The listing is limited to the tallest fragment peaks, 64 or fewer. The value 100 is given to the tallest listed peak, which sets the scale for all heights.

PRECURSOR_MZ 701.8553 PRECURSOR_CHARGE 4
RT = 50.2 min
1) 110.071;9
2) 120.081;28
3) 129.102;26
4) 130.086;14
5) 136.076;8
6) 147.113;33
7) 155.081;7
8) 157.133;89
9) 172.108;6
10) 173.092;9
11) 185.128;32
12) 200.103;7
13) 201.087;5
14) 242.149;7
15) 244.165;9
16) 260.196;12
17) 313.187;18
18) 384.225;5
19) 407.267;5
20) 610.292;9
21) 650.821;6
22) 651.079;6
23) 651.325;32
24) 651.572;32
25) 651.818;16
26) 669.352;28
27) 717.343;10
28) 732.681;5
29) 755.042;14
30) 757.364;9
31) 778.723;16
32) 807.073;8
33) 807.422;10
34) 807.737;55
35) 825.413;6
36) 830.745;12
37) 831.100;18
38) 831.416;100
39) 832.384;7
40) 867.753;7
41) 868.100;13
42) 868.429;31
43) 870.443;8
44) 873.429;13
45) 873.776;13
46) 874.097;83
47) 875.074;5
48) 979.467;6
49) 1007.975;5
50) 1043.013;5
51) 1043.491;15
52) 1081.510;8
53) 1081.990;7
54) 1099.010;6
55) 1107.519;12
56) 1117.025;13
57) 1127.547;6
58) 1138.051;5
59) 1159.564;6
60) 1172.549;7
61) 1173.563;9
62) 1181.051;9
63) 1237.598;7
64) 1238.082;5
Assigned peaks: immonium F (120.08), y1-H2O (129.10), y1-NH3 (130.09), y1 (147.11), internal-AT-H2O (155.08), a2 (157.13), internal-QA-CO (172.11), internal-AT (173.09), b2 (185.13), internal-QA (200.10), internal-LQ (242.15), y2 (260.20), b3 (313.19), b4 (384.23), y3 (407.27), y19+++ (717.34), y20+++ (755.04), y21+++ (778.72), y22+++ (807.74), y23+++ (831.42), y16-NH3++ (873.43), y24+++ (874.10), y23-H2O++ (1237.60), y23-NH3++ (1238.08)
Proposed peptide: ALQASALNAW(ox)RGQRDNAGAATEEFIK
Chance of being right: 30%
Neutral mass: 2803.392 Da

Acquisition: Species listed for the study: Homo sapiens and Mus musculus. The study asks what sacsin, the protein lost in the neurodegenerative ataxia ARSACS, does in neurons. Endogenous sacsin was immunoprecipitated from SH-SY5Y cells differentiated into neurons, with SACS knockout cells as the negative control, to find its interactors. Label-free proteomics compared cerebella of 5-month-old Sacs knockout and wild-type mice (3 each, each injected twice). Recorded for this sample: strain: C57BL/6; material: cerebellum; genotype: wild type; extract: whole tissue lysate (8 M urea); method: Orbitrap Exploris 480. For digestion, trypsin was used. Fragmentation was carried out by HCD.